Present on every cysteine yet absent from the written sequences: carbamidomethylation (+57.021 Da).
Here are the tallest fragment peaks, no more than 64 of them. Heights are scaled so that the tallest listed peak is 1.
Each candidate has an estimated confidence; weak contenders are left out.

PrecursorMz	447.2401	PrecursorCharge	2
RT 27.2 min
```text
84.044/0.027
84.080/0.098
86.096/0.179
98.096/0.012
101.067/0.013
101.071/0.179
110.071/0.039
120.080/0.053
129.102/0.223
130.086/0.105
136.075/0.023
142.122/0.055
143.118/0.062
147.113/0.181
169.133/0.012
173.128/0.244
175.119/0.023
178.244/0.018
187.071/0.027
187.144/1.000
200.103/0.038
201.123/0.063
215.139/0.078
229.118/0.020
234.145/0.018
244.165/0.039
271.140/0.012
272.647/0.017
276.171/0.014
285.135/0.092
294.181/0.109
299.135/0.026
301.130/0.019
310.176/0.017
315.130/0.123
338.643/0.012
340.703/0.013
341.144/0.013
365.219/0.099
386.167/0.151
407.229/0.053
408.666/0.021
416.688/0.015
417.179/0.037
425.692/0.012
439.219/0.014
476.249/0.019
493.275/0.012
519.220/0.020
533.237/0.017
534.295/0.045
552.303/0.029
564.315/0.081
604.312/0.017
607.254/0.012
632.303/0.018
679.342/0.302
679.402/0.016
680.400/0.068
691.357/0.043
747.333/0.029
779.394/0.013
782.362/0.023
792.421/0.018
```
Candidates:
  TIDAQAFK (confidence 99%)
Modifications: none; Chemical formula: C40H64N10O13; Precursor error: +0.2 ppm; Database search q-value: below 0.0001; From protein: Uncharacterized protein (CUB97_08005, A0A2D3M5J7); Species: Prevotella intermedia; Observed mass: 892.466 Da; Order not shown by the fragments: none
Annotation:
```text
84.044/0.027 <imm(Q-17)>
84.080/0.098 <imm(K-17)>
86.096/0.179 <imm(L/I)>
98.096/0.012 <unassigned>
101.067/0.013 <unassigned>
101.071/0.179 <imm(Q)>
110.071/0.039 <unassigned>
120.080/0.053 <imm(F)>
129.102/0.223 <y1-18>
130.086/0.105 <y1-17>
136.075/0.023 <unassigned>
142.122/0.055 <unassigned>
143.118/0.062 <unassigned>
147.113/0.181 <y1>
169.133/0.012 <unassigned>
173.128/0.244 <unassigned>
175.119/0.023 <unassigned>
178.244/0.018 <unassigned>
187.071/0.027 <int(DA)>
187.144/1.000 <a2>
200.103/0.038 <int(AQ)>
201.123/0.063 <int(ID-28)>
215.139/0.078 <b2>
229.118/0.020 <int(ID)>
234.145/0.018 <unassigned>
244.165/0.039 <unassigned>
271.140/0.012 <int(AQA)>
272.647/0.017 <unassigned>
276.171/0.014 <y2-18>
285.135/0.092 <unassigned>
294.181/0.109 <y2>
299.135/0.026 <unassigned>
301.130/0.019 <unassigned>
310.176/0.017 <unassigned>
315.130/0.123 <int(DAQ)>
338.643/0.012 <unassigned>
340.703/0.013 <unassigned>
341.144/0.013 <unassigned>
365.219/0.099 <y3>
386.167/0.151 <int(DAQA)>
407.229/0.053 <unassigned>
408.666/0.021 <unassigned>
416.688/0.015 <unassigned>
417.179/0.037 <unassigned>
425.692/0.012 <unassigned>
439.219/0.014 <unassigned>
476.249/0.019 <y4-17>
493.275/0.012 <y4>
519.220/0.020 <unassigned>
533.237/0.017 <unassigned>
534.295/0.045 <unassigned>
552.303/0.029 <unassigned>
564.315/0.081 <y5>
604.312/0.017 <unassigned>
607.254/0.012 <unassigned>
632.303/0.018 <unassigned>
679.342/0.302 <y6>
679.402/0.016 <unassigned>
680.400/0.068 <unassigned>
691.357/0.043 <unassigned>
747.333/0.029 <unassigned>
779.394/0.013 <unassigned>
782.362/0.023 <unassigned>
792.421/0.018 <y7>
```

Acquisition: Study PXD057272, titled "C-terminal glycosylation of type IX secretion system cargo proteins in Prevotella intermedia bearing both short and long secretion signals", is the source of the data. The biological material was derived from Prevotella intermedia ATCC 25611 = DSM 20706. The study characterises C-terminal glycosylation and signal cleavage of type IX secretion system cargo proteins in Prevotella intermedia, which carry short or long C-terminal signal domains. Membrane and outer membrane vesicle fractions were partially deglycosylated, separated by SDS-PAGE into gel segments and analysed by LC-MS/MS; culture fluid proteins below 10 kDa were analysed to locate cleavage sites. Experimental condition: strain: ATCC 25611; medium: brain-heart infusion and tryptic soy broth with hemin, vitamin K and cysteine; time: 24 h growth. The proteins underwent trypsin digestion. Instrument = Orbitrap Fusion Lumos.